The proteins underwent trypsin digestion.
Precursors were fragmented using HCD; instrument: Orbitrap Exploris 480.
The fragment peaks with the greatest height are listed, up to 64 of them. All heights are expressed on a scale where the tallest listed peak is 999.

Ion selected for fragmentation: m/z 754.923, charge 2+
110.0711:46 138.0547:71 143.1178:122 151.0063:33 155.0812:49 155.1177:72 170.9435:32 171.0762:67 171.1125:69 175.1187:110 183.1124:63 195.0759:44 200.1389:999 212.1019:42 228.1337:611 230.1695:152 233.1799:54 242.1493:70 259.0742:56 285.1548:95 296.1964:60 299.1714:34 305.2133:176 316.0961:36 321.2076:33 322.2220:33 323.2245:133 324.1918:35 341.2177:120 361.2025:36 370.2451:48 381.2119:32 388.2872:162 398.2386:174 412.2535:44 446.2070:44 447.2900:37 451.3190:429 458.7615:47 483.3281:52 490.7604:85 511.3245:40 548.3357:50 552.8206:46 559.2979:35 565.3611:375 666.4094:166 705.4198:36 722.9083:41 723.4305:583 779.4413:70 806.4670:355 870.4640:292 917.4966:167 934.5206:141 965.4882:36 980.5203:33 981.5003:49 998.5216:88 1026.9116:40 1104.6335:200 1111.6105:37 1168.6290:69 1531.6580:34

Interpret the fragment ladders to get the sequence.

The uncharged mass of the precursor at m/z 754.923 (2+) is 1507.831 Da.

Reading from the C-terminal end, the y series starts at water plus a proton (19.018):
y1 451.3190: +432.3012 = K(+304.21)
y2 565.3611: +114.0421 = N
y3 666.4094: +101.0483 = T
y4 723.4305: +57.0211 = G
y5 870.4640: +147.0335 = M(+15.99)
y6 998.5216: +128.0576 = Q
y7 1111.6105: +113.0889 = L/I
y8 1168.6290: +57.0185 = G
The whole peptide (MH+) lies 340.21 above the last y ion, matching a gap, not read here

b ions read from the N-terminal end; the starting point is a proton (1.007):
b2 228.1337: +227.1264 = a gap, perhaps A + R, or L/I + N, or Q + V
b3 341.2177: +113.0840 = L/I
b4 398.2386: +57.0209 = G
b5 511.3245: +113.0859 = L/I

Sequence with mass gaps: [227.1264 Da]LGLQM[Oxidation]GTNK[TMTpro]. L stands for leucine or isoleucine, which have the same mass.

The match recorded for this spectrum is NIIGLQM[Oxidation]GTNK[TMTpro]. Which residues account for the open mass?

227.1264: NI, 227.127 by calculation
Its calculated mass is 1507.835 Da, and the precursor gives 1507.831.

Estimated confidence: 0.99
Peak annotations:
m/z 451.3190: y1
m/z 565.3611: y2
m/z 666.4094: y3
m/z 723.4305: y4
m/z 870.4640: y5
m/z 998.5216: y6
m/z 1111.6105: y7
m/z 1168.6290: y8
m/z 228.1337: b2
m/z 341.2177: b3
m/z 398.2386: b4
m/z 511.3245: b5
m/z 548.3357: y2-NH3
m/z 705.4198: y4-H2O
m/z 806.4670: y5-CH4SO
m/z 934.5206: y6-CH4SO
m/z 980.5203: y6-H2O
m/z 981.5003: y6-NH3
m/z 490.7604: y6-H2O 2+
m/z 1104.6335: y8-CH4SO
m/z 324.1918: b3-NH3
m/z 381.2119: b4-NH3
m/z 779.4413: b8-CH4SO
m/z 200.1389: a2
m/z 370.2451: a4
m/z 483.3281: a5
m/z 143.1178: int(IG-CO)
m/z 171.1125: int(IG)
m/z 242.1493: int(LQ)
m/z 299.1714: int(GLQ)
m/z 412.2535: int(IGLQ)
m/z 446.2070: int(GLQM[Oxidation])
m/z 305.2133: cleaved tag